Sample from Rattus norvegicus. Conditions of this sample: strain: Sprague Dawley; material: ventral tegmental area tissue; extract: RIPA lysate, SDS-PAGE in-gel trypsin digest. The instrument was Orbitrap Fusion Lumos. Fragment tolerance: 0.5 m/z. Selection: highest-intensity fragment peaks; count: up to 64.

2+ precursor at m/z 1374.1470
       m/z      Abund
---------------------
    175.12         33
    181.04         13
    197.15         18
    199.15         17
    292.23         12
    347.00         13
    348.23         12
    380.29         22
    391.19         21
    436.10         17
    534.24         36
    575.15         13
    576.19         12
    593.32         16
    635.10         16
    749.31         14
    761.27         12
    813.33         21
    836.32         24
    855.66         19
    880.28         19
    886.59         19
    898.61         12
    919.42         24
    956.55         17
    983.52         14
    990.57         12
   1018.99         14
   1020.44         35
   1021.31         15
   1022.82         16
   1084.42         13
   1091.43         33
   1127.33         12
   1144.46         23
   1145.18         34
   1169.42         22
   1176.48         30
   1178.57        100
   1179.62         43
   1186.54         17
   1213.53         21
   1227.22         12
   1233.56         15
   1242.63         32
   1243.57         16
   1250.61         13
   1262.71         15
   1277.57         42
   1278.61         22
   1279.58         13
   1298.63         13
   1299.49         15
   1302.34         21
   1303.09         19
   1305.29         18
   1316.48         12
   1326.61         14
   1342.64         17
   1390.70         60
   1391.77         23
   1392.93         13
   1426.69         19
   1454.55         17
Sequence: unassigned
Measured neutral mass: 2746.279 Da